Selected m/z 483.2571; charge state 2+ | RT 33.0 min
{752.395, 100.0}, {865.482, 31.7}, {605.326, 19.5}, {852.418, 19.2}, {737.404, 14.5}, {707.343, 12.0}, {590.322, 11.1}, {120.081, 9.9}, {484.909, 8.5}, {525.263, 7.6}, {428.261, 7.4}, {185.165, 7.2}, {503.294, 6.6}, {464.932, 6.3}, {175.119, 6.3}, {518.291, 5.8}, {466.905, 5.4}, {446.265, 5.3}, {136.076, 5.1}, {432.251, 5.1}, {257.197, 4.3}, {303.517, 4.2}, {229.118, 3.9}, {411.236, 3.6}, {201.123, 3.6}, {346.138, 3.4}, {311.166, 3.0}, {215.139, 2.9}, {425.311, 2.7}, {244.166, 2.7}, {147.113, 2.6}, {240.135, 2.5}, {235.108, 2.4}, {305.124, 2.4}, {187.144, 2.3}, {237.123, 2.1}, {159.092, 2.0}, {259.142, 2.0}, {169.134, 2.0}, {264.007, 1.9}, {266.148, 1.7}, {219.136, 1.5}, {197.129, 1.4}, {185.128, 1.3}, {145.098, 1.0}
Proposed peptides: {"IDFSAISGR": "almost certain, 99%"}
PTMs: none
Theoretical neutral mass: 964.4978 Da
Matched intensity: 22%
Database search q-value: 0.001
Organism: Chlamydomonas reinhardtii
Stretches of unproven order: I6-G8
What each peak is:
175.119  y1
432.251  y4
503.294  y5
590.322  y6
737.404  y7
852.418  y8
229.118  b2
201.123  a2
120.081  imm. F
Likely also present: VLFSEITR [z=2] - y4 518.291, y5 605.326, y6 752.395, y7 865.482

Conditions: The specimen is from Chlamydomonas reinhardtii. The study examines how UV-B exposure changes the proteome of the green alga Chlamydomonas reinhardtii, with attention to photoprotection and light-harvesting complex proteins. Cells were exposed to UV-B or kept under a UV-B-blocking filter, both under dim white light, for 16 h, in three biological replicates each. Experimental condition: material: cells, membrane-enriched pellet; treatment: control (UV-B blocked); time: 16 h; medium: High Salt Medium. Protein cleavage by trypsin. Source instrument: Q Exactive HF.